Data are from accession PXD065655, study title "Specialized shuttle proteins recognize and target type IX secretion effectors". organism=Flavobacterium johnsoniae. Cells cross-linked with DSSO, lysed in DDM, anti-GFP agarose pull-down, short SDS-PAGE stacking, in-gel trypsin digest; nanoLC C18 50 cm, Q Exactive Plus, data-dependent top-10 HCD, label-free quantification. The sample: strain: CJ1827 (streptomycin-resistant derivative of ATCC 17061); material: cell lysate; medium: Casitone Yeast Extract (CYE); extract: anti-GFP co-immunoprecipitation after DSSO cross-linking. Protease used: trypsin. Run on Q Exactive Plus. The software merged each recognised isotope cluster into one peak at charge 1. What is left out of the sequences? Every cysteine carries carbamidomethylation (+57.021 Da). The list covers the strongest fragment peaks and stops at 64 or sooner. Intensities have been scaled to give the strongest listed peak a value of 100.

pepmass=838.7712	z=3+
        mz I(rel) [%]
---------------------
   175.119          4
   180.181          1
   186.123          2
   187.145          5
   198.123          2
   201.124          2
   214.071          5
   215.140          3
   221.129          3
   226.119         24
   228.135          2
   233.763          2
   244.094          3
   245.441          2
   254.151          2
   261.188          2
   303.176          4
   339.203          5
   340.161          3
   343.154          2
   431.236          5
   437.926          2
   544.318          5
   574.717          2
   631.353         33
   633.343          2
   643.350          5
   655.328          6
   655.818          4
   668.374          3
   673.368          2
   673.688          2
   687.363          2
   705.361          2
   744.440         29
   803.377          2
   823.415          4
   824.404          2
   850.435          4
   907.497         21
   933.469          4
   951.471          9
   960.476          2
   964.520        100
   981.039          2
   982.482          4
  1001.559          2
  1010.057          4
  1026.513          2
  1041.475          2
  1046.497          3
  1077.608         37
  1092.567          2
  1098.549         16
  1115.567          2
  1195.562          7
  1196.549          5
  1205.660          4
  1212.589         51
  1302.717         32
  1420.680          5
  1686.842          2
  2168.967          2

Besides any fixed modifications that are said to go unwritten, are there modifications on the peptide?
The answer is no.

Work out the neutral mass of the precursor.
Neutral mass = 3 × (m/z − 1.00728) = 2513.292 Da.

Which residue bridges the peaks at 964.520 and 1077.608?
Peak-to-peak difference 113.088; matches leucine or isoleucine (L/I), residue mass 113.084.

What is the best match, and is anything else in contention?
* KLTTNEYTFNPQLGYISLQQR	very high, 99%

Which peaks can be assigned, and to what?
175.12: y1 | 187.15: int. LT-CO | 198.12: int. PQ-CO | 201.12: int. IS | 215.14: int. LT | 226.12: int. PQ | 244.09: int. NE | 303.18: y2 | 339.20: int. PQL | 340.16: int. NPQ | 431.24: y3 | 544.32: y4 | 631.35: y5 | 643.35: y11-NH3^2+ | 655.33: b11^2+ | 687.36: b6 | 744.44: y6 | 850.44: b7 | 907.50: y7 | 933.47: b8-H2O | 951.47: b8 | 964.52: y8 | 1077.61: y9 | 1098.55: b9 | 1195.56: b10-NH3 | 1205.66: y10 | 1212.59: b10 | 1302.72: y11 | 1420.68: b12-NH3

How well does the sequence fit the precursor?
theoretical_mz=838.7711; error=+0.1 ppm.

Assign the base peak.
m/z: 964.520 | Ion: y8 | Description: the last 8 residues (GYISLQQR), charge 1+

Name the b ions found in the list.
b6, b7, b8, b9, b10 and b11.

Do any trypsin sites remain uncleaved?
The count is 1, after K1.